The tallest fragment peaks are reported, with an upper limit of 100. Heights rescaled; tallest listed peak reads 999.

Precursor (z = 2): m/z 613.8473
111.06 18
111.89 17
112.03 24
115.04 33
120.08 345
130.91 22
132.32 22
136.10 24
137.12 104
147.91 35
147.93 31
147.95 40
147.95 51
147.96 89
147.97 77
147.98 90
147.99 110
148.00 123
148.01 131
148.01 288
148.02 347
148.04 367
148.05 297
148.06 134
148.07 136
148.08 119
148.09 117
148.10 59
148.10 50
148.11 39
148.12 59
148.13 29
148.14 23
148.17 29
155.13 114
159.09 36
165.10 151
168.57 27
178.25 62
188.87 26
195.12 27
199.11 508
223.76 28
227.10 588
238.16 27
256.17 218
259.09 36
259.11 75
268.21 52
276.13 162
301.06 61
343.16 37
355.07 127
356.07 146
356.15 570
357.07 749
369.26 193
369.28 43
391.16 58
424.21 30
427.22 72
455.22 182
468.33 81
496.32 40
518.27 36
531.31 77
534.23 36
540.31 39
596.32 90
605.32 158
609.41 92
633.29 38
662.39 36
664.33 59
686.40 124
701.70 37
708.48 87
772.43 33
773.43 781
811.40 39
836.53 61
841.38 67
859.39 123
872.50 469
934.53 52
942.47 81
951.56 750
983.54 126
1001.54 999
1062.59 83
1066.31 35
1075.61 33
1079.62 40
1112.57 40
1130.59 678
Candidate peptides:
1. FQDQVLDLLK[+8.0142], 0.99
Calculated monoisotopic mass: 1225.6798 Da; Explained intensity: 17%; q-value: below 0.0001; From protein: Fanconi anemia group I protein (FANCI, Q9NVI1); Residues: 322-331; Species: Homo sapiens; Observed mass: 1225.680 Da
Marked peaks:
155.13: y1
268.21: y2
496.32: y4
609.41: y5
708.48: y6
836.53: y7
951.56: y8
1079.62: y9
540.31: y9++
276.13: b2
391.16: b3
137.12: y1-H2O
934.53: y8-NH3
1062.59: y9-NH3
531.31: y9-H2O++
259.11: b2-NH3
942.47: b8-NH3
120.08: immonium F

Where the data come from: Source organism: Homo sapiens. Sample details: strain: Jurkat T cells with heavy-labelled Raji B cells; material: PD-1-OST affinity-purified complexes from cell lysate; extract: Strep-Tactin affinity purification. Proteins were subjected to digestion with trypsin. Acquisition was done on Orbitrap Fusion Lumos. Fragments with a clear isotope pattern were recalculated as singly charged ions.